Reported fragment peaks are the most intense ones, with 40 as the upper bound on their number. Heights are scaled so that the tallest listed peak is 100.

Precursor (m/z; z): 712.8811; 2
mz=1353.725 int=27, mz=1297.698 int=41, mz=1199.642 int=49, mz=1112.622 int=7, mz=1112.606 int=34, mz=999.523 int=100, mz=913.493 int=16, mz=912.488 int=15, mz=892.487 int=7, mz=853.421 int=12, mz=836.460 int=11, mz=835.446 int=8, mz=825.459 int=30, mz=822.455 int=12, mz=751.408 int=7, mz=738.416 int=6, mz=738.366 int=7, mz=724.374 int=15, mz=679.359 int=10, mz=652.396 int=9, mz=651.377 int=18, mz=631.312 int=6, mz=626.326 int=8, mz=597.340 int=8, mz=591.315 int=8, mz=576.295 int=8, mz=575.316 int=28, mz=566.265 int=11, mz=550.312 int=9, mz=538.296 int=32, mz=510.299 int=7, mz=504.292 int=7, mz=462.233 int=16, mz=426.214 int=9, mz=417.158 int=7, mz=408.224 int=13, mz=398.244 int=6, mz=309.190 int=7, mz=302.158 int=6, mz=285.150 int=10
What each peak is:
y3 +WEK	462.23
y4 +L	575.32
y6 +LH	825.46
y7 +S	912.49
y8 +S	999.52
y9 +L	1112.61
y10 +S	1199.64
y12 +GP	1353.73
y10-H2O++	591.32
b5-H2O	408.22
internal-LHLW	550.31
y7 isotope	913.49
Assignment: AGPSLSSLHLWEK - 99%
Modified residues: none
Elemental formula: C65H101N17O19
Calculated mass: 1423.7460 Da
Mass error: +1.2 ppm
Bond coverage: 8 of 12
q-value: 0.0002

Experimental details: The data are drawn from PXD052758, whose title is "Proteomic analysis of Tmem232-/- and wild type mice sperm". Taxon: Mus musculus. Recorded for this sample: material: sperm from caudal epididymis; time: 8 weeks old; multiplexed genotypes: Tmem232 knockout and wild type. Digestion: trypsin. Instrument = timsTOF Pro. Charge deconvolution was applied to those fragments whose charge was readable.